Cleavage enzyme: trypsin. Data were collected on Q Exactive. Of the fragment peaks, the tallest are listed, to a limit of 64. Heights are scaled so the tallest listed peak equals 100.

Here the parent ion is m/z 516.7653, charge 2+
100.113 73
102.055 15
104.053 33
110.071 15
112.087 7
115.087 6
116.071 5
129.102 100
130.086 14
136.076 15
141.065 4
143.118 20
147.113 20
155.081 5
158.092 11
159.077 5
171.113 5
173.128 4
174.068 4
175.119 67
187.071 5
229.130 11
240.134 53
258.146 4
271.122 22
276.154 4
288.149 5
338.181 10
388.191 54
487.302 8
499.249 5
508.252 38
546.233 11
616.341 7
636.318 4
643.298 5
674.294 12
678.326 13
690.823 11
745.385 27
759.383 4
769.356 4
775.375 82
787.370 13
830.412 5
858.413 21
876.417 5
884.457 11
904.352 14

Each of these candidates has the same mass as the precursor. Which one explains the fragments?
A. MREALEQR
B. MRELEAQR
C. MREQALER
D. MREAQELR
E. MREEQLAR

It's E: MREEQLAR.

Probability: 99%
What each peak is: 175.119 -> y1; 487.302 -> y4; 616.341 -> y5; 745.385 -> y6; 288.149 -> b2; 546.233 -> b4; 674.294 -> b5; 787.370 -> b6; 858.413 -> b7; 158.092 -> y1-NH3; 229.130 -> y2-NH3; 884.457 -> y7-NH3; 271.122 -> b2-NH3; 759.383 -> a6; 508.252 -> p-NH3 2+; 102.055 -> imm. E; 104.053 -> imm. M; 112.087 -> imm. R-NH3